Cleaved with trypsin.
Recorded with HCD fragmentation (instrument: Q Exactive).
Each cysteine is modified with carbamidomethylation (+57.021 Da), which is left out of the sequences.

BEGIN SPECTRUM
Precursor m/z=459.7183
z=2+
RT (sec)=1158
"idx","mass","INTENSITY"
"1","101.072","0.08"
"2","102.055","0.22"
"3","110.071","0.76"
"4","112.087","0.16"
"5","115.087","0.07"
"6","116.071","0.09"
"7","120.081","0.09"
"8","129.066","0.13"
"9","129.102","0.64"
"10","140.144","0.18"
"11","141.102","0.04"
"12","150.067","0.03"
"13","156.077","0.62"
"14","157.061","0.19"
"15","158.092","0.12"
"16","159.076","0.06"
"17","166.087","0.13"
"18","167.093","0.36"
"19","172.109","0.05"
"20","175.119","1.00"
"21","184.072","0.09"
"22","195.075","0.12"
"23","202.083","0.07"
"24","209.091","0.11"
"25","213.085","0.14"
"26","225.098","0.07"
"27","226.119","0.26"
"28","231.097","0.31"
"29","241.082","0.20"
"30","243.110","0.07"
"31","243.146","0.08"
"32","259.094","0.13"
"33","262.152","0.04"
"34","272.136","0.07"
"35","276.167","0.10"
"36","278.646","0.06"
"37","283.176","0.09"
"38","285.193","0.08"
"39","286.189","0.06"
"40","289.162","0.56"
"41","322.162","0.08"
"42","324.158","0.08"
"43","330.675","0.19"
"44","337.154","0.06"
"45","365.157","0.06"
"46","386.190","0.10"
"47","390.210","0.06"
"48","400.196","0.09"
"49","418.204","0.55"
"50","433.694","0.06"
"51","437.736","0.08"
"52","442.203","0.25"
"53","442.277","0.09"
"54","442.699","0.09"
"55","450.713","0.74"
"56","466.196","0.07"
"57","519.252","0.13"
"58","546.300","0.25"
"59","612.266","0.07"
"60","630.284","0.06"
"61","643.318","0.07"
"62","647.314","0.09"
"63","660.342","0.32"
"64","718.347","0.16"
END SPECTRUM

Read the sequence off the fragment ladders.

For precursor m/z 459.7183 and charge 2+: neutral mass 917.422 Da.

y series, read from the C-terminus, beginning at water plus a proton (19.018):
y1 175.119: +156.101 = R
y2 289.162: +114.043 = N
y3 418.204: +129.042 = E
y4 546.300: +128.096 = K
y5 660.342: +114.042 = N
Remaining mass between the last y ion and MH+: 258.09 = a gap consistent with E + E

These steps get as far as [gap 258.09]NKENR, leaving the gaps open.

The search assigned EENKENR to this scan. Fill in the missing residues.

258.09 = EE (calculated 258.085)
Calculated mass 917.420 Da; observed 917.422 Da.

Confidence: 99%
Annotated peaks: 102.055 [a1], 112.087 [imm(R-NH3)], 158.092 [y1-NH3], 175.119 [y1], 231.097 [a2], 241.082 [b2-H2O], 243.146 [internal-NK], 259.094 [b2], 272.136 [y2-NH3], 289.162 [y2], 322.162 [y5-NH3²⁺], 330.675 [y5²⁺], 386.190 [y6-H2O²⁺], 400.196 [y3-H2O], 418.204 [y3], 450.713 [parent-H2O²⁺], 546.300 [y4], 612.266 [b5-H2O], 643.318 [y5-NH3], 660.342 [y5]